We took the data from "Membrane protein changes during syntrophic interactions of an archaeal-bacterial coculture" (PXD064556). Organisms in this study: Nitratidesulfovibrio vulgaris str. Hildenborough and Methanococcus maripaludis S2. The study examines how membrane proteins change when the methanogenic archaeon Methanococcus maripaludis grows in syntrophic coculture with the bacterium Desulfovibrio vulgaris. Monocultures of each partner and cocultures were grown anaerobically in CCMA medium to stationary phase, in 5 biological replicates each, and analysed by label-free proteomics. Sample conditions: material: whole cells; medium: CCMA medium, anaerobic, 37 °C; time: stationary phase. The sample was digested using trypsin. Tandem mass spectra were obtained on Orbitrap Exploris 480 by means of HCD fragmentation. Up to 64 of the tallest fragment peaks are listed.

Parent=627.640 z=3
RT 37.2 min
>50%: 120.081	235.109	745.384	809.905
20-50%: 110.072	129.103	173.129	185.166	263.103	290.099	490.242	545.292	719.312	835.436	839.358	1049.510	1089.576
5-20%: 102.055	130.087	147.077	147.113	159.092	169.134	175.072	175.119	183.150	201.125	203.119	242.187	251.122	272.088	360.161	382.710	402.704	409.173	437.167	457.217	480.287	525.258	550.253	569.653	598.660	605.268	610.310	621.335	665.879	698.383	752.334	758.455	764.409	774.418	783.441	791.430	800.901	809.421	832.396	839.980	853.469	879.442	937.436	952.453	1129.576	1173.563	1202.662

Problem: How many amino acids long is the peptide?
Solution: 15 amino acid residues.

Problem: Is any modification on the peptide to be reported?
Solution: No, there is none to report.

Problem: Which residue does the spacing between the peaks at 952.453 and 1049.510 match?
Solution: Subtraction gives 97.057, which matches the residue mass of proline (P) (97.053).

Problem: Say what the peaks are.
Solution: 102.06 imm(E), 120.08 imm(F), 159.09 imm(W), 173.13 int. LS-CO, 175.12 y1+, 201.13 int. LS, 235.11 a2+, 263.10 b2+, 360.16 b6++, 457.22 int. EGNR, 490.24 y3+, 525.26 y8++, 605.27 y4+, 719.31 b6+, 745.38 y12++, 752.33 y5+, 800.90 y13-H2O++, 809.91 y13++, 832.40 b7+, 952.45 y7+, 1049.51 y8+, 1129.58 b10+

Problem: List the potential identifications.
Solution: DFEGNRIPLSFDWER
Certainty: secure, 99%